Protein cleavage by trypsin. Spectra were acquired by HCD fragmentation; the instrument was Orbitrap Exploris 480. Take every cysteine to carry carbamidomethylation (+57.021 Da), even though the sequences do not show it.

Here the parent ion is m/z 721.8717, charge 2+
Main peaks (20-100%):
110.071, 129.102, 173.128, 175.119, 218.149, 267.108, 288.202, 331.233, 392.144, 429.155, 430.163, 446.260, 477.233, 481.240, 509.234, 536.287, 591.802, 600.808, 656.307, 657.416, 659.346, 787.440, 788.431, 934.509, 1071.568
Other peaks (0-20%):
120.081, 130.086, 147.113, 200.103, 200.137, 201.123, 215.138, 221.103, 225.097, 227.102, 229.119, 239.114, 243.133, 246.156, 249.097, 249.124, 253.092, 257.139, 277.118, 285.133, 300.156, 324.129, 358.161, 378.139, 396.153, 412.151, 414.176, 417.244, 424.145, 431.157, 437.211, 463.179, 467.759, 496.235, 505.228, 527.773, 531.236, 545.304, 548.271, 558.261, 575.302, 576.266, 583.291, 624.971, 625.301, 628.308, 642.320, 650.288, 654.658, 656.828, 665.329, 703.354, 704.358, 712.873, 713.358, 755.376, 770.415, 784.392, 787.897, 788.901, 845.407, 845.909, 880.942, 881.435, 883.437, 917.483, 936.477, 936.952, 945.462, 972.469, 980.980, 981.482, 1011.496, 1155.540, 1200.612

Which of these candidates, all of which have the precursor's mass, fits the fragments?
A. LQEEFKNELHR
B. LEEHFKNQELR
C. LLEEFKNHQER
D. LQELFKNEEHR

Best fit: B
Number of matched b and y ions: 2 for A, 18 for B, 2 for C and 2 for D.

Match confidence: secure
Assigned peaks:
* 175.119 = y1
* 288.202 = y2
* 417.244 = y3
* 545.304 = y4
* 659.346 = y5
* 787.440 = y6
* 934.509 = y7
* 467.759 = y7++
* 1071.568 = y8
* 536.287 = y8++
* 1200.612 = y9
* 600.808 = y9++
* 665.329 = y10++
* 243.133 = b2
* 509.234 = b4
* 656.307 = b5
* 784.392 = b6
* 1155.540 = b9
* 642.320 = y5-NH3
* 770.415 = y6-NH3
* 917.483 = y7-NH3
* 527.773 = y8-NH3++
* 591.802 = y9-H2O++
* 215.138 = a2
* 481.240 = a4
* 628.308 = a5
* 712.873 = parent-H2O++
* 713.358 = parent-NH3++
* 239.114 = internal-EH-CO
* 249.097 = internal-EH-H2O
* 257.139 = internal-HF-CO
* 267.108 = internal-EH
* 285.133 = internal-HF
* 378.139 = internal-EEH-H2O
* 396.153 = internal-EEH
* 414.176 = internal-EHF
* 110.071 = imm(H)
* 120.081 = imm(F)